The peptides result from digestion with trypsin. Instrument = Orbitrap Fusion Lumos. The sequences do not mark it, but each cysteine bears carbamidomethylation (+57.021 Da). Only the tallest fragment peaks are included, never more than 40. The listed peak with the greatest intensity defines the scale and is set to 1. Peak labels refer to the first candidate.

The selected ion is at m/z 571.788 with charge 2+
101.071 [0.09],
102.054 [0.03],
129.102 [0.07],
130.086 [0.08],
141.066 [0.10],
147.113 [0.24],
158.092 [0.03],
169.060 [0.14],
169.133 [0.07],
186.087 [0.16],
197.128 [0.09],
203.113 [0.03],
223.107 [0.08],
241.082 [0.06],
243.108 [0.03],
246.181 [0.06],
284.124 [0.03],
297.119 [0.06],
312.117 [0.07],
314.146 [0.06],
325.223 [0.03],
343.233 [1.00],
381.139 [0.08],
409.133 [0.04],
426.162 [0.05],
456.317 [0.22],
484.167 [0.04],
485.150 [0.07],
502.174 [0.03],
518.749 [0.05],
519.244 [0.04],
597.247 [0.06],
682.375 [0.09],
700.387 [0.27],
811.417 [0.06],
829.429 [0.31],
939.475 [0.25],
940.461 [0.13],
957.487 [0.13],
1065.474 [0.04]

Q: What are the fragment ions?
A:
  101.071 immonium Q
  102.054 immonium E
  129.102 y1-H2O
  130.086 y1-NH3
  147.113 y1
  158.092 a2
  169.060 b2-NH3
  169.133 int. PV-CO
  186.087 b2
  197.128 int. PV
  243.108 int. NQ
  246.181 y2
  297.119 b3-NH3
  314.146 b3
  325.223 y3-H2O
  343.233 y3
  426.162 b4-NH3
  456.317 y4
  502.174 int. QEED
  682.375 y6-H2O
  700.387 y6
  811.417 y7-H2O
  829.429 y7
  939.475 y8-H2O
  940.461 y8-NH3
  957.487 y8

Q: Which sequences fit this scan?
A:
1. ANQEEDIPVK (99%)

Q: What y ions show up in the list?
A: y1, y2, y3, y4, y6, y7 and y8.

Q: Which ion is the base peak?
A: m/z 343.233 corresponds to y3, i.e. the last 3 residues (PVK), charge 1+.